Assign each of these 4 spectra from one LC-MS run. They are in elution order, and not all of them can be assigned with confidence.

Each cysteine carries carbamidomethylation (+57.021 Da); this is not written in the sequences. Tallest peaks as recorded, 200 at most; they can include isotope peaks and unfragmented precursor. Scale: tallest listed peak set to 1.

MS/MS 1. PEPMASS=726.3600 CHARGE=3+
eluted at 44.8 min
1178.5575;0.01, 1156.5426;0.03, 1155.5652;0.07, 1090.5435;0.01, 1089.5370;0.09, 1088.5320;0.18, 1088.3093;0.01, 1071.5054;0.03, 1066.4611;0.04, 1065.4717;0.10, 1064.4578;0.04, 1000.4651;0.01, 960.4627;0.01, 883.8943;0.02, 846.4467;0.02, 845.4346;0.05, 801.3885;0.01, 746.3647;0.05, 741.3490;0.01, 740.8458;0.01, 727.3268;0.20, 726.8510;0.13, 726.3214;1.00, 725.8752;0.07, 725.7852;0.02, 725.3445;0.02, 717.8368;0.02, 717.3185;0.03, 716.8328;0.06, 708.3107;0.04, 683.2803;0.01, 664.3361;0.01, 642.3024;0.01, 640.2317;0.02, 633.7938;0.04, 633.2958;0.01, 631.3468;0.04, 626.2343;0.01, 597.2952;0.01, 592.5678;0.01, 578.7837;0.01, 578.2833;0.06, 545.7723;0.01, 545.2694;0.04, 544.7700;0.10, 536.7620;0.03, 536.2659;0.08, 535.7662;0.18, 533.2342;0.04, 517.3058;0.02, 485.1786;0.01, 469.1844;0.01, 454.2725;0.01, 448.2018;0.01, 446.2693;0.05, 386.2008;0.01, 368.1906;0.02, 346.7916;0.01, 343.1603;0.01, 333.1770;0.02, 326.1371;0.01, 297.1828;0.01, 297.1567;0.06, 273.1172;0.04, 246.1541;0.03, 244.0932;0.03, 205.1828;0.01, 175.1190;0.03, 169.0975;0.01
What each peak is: y1 +R (175.1190); y2 +A (246.1541); y4 +SL (446.2693); y5 +A (517.3058); y6 +N (631.3468); y7 +D (746.3647); y8 +V (845.4346); y9 +D (960.4627); y10 +Q (1088.5320); y10++ (544.7700); y10-H2O++ (535.7662); b9-H2O (1071.5054); int. EN (244.0932); int. NAS (273.1172); int. QDV (343.1603); int. NASL (386.2008); y10-H2O++ 13C (536.2659); y10++ 13C (545.2694); y10++ 13C2 (545.7723); y10 13C (1089.5370); y10 13C2 (1090.5435)
Potential peptides:
  [Acetyl]-AENTLQSFRQDVDNASLAR: 99%
Backbone bonds with an ion: 9 of 18 | Protein match: Vimentin (VIM, P08670)

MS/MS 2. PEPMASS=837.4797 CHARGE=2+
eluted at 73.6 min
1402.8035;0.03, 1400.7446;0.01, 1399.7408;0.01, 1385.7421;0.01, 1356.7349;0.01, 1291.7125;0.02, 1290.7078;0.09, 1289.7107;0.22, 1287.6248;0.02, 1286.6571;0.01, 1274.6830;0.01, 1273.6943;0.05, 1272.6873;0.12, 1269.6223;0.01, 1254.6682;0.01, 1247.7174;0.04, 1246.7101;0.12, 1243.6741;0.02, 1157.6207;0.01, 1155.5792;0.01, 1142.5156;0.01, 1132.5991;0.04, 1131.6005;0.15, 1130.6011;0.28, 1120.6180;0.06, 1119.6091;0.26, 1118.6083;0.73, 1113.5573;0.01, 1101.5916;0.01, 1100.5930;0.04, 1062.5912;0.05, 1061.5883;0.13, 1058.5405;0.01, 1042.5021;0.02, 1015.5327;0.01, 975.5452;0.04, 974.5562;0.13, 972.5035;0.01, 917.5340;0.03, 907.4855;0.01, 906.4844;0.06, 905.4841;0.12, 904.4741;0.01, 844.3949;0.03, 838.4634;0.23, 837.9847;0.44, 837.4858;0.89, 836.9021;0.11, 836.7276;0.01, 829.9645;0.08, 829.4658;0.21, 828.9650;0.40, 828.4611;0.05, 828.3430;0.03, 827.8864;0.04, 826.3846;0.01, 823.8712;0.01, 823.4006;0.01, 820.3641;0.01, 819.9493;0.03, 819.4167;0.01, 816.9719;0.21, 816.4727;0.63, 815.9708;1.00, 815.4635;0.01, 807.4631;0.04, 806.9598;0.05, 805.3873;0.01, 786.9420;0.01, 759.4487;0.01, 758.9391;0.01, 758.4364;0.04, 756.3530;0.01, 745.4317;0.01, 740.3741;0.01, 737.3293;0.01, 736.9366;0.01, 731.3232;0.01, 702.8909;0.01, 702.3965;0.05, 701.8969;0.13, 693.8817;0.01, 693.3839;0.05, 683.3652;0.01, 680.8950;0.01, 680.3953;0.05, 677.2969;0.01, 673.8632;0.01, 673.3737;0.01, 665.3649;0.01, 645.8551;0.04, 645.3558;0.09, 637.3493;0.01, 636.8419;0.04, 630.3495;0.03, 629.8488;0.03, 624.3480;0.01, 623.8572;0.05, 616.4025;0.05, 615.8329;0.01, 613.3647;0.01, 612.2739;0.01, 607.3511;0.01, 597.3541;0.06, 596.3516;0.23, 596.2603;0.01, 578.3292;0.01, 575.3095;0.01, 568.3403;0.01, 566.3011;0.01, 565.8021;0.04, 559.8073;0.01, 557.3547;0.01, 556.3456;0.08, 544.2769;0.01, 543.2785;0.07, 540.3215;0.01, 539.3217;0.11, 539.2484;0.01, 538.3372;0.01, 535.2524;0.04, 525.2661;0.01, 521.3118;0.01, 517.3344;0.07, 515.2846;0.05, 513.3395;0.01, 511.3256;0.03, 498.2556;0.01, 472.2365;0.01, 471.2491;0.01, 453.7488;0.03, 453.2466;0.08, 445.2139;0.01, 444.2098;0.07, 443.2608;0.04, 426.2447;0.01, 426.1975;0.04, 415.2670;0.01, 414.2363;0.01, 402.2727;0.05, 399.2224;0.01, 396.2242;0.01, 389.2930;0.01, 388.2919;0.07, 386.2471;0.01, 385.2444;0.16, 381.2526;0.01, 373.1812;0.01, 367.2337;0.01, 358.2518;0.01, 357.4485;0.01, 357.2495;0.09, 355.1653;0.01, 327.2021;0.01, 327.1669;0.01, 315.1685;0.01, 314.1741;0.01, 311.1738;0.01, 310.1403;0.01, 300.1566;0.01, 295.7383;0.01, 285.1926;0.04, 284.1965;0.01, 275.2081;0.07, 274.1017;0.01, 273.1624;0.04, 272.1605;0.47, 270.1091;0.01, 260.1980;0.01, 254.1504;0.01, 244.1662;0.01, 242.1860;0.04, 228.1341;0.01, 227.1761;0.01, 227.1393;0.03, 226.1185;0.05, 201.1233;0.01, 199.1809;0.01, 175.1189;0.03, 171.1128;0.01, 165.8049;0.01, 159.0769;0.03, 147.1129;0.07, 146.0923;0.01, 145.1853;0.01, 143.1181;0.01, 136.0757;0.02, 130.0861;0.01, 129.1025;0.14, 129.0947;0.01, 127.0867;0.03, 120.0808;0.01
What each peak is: y1 +K (147.1129); y2 +K (275.2081); y3 +L (388.2919); y4 +E (517.3344); y5 +V (616.4025); y8 +TAE (917.5340); y9 +G (974.5562); y10 +S (1061.5883); y11 +G (1118.6083); y11++ (559.8073); y12 +K[Carbamyl] (1289.7107); y12++ (645.3558); y13 +I (1402.8035); y13++ (701.8969); y14++ +L (758.4364); y15++ +G (786.9420); b2 +TG (159.0769); b3 +L (272.1605); b4 +I (385.2444); b5 +K[Carbamyl] (556.3456); b6 +G (613.3647); b11 (1058.5405); b12 +V (1157.6207); b13 +E (1286.6571); b14 +L (1399.7408); y1-H2O (129.1025); y1-NH3 (130.0861); y11-H2O (1100.5930); y12-NH3 (1272.6873); y12-NH3++ (636.8419); y13-NH3 (1385.7421); y13-NH3++ (693.3839); b3-H2O (254.1504); b4-H2O (367.2337); b5-H2O (538.3372); b5-NH3 (539.3217); b7-NH3 (683.3652); b13-NH3 (1269.6223); a3 (244.1662); a4 (357.2495); precursor-H2O++ (828.4611); precursor-NH3++ (828.9650); int. GL-CO (143.1181); int. GL (171.1128); int. LI-CO (199.1809); int. LI (227.1761); int. LK (242.1860); int. GLI (284.1965); int. IK[Carbamyl] (285.1926); int. AEV (300.1566); int. K[Carbamyl]GSG (373.1812); b3 13C (273.1624); a4 13C (358.2518); b4 13C (386.2471); y3 13C (389.2930); b5-NH3 13C (540.3215); y12-NH3++ 13C (637.3493); y12++ 13C (645.8551); y13-NH3++ 13C (693.8817); y13++ 13C (702.3965); y14++ 13C (758.9391); precursor-NH3++ 13C (829.4658); precursor-NH3++ 13C2 (829.9645); y10 13C (1062.5912); y11-H2O 13C (1101.5916); y11 13C (1119.6091); y11 13C2 (1120.6180); y12-NH3 13C (1273.6943); y12 13C (1290.7078); y12 13C2 (1291.7125); b14 13C (1400.7446)
Potential peptides:
  TGLIK[Carbamyl]GSGTAEVELKK: 99%
Backbone bonds with an ion: 13 of 15 | Protein match: Pyruvate kinase PKM (PKM, P14618)

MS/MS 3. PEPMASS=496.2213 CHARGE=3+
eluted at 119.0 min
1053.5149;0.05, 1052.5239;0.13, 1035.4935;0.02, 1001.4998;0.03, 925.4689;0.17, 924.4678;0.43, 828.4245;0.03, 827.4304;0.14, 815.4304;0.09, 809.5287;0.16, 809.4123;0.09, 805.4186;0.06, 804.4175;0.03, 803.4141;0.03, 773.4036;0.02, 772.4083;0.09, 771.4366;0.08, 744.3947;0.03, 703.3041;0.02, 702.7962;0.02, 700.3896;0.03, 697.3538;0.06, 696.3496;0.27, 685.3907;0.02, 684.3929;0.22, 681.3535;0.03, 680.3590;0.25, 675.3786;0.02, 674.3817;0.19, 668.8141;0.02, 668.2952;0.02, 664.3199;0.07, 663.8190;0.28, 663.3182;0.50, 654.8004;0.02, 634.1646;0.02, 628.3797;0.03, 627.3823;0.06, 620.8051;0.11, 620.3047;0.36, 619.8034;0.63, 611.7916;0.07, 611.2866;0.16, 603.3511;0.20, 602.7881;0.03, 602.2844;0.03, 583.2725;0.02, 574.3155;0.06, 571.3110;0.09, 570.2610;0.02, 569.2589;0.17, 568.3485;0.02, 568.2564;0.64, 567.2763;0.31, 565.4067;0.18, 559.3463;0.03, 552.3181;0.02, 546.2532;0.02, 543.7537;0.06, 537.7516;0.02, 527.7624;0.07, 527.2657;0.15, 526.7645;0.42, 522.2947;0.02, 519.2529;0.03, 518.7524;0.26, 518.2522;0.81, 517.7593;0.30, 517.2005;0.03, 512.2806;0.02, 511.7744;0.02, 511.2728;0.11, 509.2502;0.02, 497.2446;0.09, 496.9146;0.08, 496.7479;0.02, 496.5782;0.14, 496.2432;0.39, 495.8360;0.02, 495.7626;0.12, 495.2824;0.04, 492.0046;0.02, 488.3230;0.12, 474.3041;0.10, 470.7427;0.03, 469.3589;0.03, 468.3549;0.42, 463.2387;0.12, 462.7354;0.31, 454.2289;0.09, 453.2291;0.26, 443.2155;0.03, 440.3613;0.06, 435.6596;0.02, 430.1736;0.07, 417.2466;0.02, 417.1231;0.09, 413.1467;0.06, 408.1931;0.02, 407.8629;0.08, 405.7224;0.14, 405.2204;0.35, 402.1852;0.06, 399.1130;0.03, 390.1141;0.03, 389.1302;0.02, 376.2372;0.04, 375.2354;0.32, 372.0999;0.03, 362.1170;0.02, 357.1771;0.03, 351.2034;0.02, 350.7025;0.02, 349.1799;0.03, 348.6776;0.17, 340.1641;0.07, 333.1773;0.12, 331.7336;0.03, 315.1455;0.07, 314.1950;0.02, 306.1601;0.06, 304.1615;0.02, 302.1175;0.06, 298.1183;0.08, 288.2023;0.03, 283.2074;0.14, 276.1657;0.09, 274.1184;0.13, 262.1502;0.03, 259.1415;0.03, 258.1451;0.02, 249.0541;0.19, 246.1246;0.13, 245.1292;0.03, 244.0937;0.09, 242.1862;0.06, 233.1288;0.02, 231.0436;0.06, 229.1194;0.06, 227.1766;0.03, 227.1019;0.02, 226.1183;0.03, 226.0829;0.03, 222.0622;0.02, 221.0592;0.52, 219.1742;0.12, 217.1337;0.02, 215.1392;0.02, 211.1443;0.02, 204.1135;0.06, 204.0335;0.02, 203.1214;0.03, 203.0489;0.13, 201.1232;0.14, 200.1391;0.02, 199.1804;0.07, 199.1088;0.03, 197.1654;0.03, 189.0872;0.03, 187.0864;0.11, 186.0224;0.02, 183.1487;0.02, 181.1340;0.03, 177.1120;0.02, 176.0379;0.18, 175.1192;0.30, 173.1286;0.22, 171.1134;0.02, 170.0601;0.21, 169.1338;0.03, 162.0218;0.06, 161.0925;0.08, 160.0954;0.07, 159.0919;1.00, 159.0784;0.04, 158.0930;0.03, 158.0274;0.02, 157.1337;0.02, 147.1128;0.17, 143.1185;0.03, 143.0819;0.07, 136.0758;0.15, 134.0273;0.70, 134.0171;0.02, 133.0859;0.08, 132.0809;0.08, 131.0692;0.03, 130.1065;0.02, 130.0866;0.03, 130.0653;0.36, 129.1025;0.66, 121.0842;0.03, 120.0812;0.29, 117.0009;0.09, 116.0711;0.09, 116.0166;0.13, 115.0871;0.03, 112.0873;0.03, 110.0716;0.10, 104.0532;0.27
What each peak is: y1 +R (175.1192); y2 +M (306.1601); y3 +F (453.2291); y4 +D (568.2564); y5 +K (696.3496); y5++ (348.6776); y6++ +L (405.2204); y7 +D (924.4678); y7++ (462.7354); y8 +Q (1052.5239); y8++ (526.7645); y9++ +W (619.8034); y10++ +S (663.3182); y1-NH3 (158.0930); y5-NH3++ (340.1641); y8-NH3 (1035.4935); y8-H2O++ (517.7593); y8-NH3++ (518.2522); y9-NH3++ (611.2866); y10-NH3++ (654.8004); int. DL-CO (201.1232); int. DL (229.1194); int. LK (242.1862); int. QD (244.0937); int. SW-CO (246.1246); int. SW (274.1184); int. WQ (315.1455); int. QDL (357.1771); int. WQD (430.1736); immonium M (104.0532); immonium R-NH3 (112.0873); immonium F (120.0812); immonium W (159.0919); immonium F 13C (121.0842); immonium W 13C (160.0954); y5++ 13C (349.1799); y6++ 13C (405.7224); y3 13C (454.2289); y7++ 13C (463.2387); y8-NH3++ 13C (518.7524); y8-NH3++ 13C2 (519.2529); y8++ 13C (527.2657); y8++ 13C2 (527.7624); y4 13C (569.2589); y4 13C2 (570.2610); y9-NH3++ 13C (611.7916); y9++ 13C (620.3047); y9++ 13C2 (620.8051); y10++ 13C (663.8190); y10++ 13C2 (664.3199); y5 13C (697.3538); y7 13C (925.4689)
Potential peptides:
  CSWQDLKDFMR via the M+1 peak: 90%
Backbone bonds with an ion: 10 of 10 | Protein match: Serine/arginine-rich splicing factor 6 (SRSF6, Q13247)

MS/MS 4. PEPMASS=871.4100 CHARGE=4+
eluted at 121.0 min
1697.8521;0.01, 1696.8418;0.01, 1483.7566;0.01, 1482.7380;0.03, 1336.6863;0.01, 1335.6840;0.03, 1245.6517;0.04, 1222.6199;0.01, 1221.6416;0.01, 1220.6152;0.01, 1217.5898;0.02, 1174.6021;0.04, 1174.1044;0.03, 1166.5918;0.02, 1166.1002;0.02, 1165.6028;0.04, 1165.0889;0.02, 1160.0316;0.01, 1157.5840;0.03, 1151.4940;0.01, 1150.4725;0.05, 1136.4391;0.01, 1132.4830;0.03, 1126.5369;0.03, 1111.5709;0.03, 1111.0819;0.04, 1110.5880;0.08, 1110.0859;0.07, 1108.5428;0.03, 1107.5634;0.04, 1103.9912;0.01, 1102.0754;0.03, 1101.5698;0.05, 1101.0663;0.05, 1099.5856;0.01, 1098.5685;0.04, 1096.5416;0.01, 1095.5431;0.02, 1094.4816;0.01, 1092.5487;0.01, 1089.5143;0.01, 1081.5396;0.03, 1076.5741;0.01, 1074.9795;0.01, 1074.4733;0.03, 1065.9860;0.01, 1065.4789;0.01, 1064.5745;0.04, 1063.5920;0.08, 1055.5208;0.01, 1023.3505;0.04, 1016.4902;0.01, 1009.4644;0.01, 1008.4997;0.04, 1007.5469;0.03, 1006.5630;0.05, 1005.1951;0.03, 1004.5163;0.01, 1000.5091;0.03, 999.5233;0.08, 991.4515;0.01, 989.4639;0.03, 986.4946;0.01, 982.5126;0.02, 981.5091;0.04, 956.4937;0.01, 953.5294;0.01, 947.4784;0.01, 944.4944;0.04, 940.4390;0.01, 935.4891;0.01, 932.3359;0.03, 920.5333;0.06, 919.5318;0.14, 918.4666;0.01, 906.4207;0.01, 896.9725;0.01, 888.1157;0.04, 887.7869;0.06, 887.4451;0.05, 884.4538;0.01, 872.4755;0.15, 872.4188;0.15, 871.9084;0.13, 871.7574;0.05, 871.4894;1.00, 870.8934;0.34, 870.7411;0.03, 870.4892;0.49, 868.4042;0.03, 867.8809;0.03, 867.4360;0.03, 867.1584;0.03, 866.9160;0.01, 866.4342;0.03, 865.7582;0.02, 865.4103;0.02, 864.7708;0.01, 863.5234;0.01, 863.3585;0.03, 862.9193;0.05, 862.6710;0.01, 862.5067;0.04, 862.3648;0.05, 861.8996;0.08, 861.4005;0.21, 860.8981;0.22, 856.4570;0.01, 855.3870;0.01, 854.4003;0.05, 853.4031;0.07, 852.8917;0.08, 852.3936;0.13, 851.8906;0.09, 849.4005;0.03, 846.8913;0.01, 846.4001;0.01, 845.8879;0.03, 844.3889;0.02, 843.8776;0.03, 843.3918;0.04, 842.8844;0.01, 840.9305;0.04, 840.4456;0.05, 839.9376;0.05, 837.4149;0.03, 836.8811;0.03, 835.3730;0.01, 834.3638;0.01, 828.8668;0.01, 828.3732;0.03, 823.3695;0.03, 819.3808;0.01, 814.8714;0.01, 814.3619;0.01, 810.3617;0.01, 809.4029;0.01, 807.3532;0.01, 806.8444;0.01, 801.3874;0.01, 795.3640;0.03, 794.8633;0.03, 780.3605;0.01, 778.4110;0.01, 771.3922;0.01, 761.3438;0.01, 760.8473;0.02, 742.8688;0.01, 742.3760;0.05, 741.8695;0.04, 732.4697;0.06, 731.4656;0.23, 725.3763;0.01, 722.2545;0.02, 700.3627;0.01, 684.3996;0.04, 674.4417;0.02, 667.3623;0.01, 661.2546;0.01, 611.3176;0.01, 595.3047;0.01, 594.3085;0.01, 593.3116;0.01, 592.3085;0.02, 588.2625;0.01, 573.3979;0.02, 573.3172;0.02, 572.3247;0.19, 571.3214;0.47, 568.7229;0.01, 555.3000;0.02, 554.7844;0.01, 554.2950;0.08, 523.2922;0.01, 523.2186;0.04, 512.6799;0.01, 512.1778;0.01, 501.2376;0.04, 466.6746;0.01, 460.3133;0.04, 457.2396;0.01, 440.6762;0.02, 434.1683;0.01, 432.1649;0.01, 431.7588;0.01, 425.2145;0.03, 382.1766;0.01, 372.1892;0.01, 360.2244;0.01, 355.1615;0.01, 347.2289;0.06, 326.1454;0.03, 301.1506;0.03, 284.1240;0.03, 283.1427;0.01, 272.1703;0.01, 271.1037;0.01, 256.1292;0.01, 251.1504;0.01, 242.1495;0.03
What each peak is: y3 +ISK (347.2289); y4 +L (460.3133); y5 +L (573.3979); y6 +T (674.4417); y7 +G (731.4656); y8 +M (862.5067); y8++ (431.7588); y9 +G (919.5318); y10 +S (1006.5630); y11 +G (1063.5920); y13 +GT (1221.6416); y13++ (611.3176); y15 +GG (1335.6840); y19++ (887.4451); y23++ (1110.0859); y24++ +Q (1174.1044); b2 +[Carbamyl]-KE (301.1506); b3 +A (372.1892); b4 +E (501.2376); b5 +S (588.2625); b7++ +CD (432.1649); b8 +C (1023.3505); b8++ (512.1778); b9 +L (1136.4391); b9++ (568.7229); b11++ +QG (661.2546); b18++ (1074.4733); b21++ +GGG (1160.0316); b22+++ +T (807.3532); b24+++ +GS (855.3870); y11-H2O++ (523.2922); y20-NH3++ (935.4891); y21-NH3++ (999.5233); y23-H2O++ (1101.0663); y24-H2O++ (1165.0889); b2-H2O (283.1427); b2-NH3 (284.1240); b3-NH3 (355.1615); b18-H2O++ (1065.4789); b19-NH3++ (1094.4816); b21-NH3++ (1151.4940); precursor-H2O++++ (866.9160); precursor-NH3++++ (867.1584); int. THS (326.1454); b8++ 13C (512.6799); y7 13C (732.4697); y9 13C (920.5333); b18-H2O++ 13C (1065.9860); b18++ 13C (1074.9795); y23-H2O++ 13C (1101.5698); y23-H2O++ 13C2 (1102.0754); y23++ 13C (1110.5880); y23++ 13C2 (1111.0819); y24++ 13C (1174.6021); y15 13C (1336.6863)
Potential peptides:
  [Carbamyl]-KEAESCDCLQGFQLTHSLGGGTGSGMGTLLISK: 45%
  [Carbamyl]-KEAESCDCLQGFQLTHSLGGGTGSGMGTLLLSK: 45%

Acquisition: Taxon: Homo sapiens. Sample details: material: glioblastoma cell line cells. Precursors were fragmented using HCD.